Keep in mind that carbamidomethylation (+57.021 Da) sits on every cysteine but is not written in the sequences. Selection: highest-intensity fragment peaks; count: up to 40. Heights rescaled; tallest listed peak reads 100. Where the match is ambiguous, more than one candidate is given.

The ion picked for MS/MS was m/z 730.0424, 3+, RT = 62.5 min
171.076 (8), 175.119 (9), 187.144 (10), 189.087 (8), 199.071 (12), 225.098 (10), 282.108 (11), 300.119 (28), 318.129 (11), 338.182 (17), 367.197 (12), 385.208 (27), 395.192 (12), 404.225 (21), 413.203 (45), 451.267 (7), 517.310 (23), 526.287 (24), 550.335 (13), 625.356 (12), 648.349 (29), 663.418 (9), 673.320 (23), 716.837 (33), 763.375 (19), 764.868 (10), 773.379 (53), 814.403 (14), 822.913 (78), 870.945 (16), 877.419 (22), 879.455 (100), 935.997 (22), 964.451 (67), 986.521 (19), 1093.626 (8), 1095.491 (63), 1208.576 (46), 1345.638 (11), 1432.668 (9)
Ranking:
- ESTILVLSHLMSNDMIQTR, probability 0.99
Chemical formula: C92H158N26O31S2; Calculated mass: 2187.1028 Da; Share of listed intensity explained: 90%; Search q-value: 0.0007; From protein: Condensin complex subunit 1 (dpy-28, Q9U2M1); Protein positions: 1218-1236; Taxon: Caenorhabditis elegans
Assigned peaks:
m/z 175.12: y1
m/z 404.23: y3
m/z 517.31: y4
m/z 648.35: y5
m/z 763.38: y6
m/z 877.42: y7
m/z 964.45: y8
m/z 1095.49: y9
m/z 1208.58: y10
m/z 1345.64: y11
m/z 673.32: y11 2+
m/z 1432.67: y12
m/z 716.84: y12 2+
m/z 773.38: y13 2+
m/z 822.91: y14 2+
m/z 879.46: y15 2+
m/z 936.00: y16 2+
m/z 986.52: y17 2+
m/z 318.13: b3
m/z 1093.63: b10
m/z 764.87: y13-NH3 2+
m/z 814.40: y14-NH3 2+
m/z 870.95: y15-NH3 2+
m/z 199.07: b2-H2O
m/z 300.12: b3-H2O
m/z 413.20: b4-H2O
m/z 526.29: b5-H2O
m/z 625.36: b6-H2O
m/z 189.09: a2
m/z 225.10: internal SH
m/z 338.18: internal LSH
m/z 451.27: internal LSHL

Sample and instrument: Species: Caenorhabditis elegans. The study asks how the C. elegans dosage compensation condensin IDC is recruited to the X chromosomes and identifies SDC-3 as an adaptor binding the DPY-27 elbow. Purified recombinant condensin IDC subcomplexes and SDC-3 fragments were cross-linked with BS3 and analysed by cross-linking mass spectrometry to support cryo-EM structural modelling. Digestion was done with trypsin. The mass spectrometer was Orbitrap Ascend.